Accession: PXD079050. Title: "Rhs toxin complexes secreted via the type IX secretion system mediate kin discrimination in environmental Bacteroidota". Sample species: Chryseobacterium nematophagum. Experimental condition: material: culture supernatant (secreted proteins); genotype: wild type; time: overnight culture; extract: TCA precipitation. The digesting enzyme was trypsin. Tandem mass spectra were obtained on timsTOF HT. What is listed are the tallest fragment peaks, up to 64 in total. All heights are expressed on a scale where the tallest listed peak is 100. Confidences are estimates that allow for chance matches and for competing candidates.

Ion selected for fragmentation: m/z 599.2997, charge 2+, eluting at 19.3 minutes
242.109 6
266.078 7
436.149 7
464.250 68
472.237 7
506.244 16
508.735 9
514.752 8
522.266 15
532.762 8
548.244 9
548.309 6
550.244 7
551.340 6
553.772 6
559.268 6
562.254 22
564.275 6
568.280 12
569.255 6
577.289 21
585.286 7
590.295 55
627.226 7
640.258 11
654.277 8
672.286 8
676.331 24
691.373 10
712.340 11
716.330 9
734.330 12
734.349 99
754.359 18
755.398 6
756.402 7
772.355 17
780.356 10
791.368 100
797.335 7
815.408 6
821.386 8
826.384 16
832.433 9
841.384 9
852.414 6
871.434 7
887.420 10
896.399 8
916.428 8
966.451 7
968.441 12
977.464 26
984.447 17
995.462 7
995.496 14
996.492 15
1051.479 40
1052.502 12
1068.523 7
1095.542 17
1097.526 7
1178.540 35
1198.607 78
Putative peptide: TTYRPDGPYK [0.99]
Molecular formula: C54H80N14O17 | Theoretical neutral mass: 1196.5826 Da | Backbone bonds with an ion: 6 of 9 | Precursor neutral mass: 1196.585 Da
Annotated peaks:
464.250: y4
522.266: b4
562.254: y5-NH3
590.295: p-H2O²⁺
676.331: y6
716.330: b6-H2O
734.349: b6
791.368: b7
815.408: y7-NH3
832.433: y7
995.496: y8
996.492: y8+i
1051.479: b9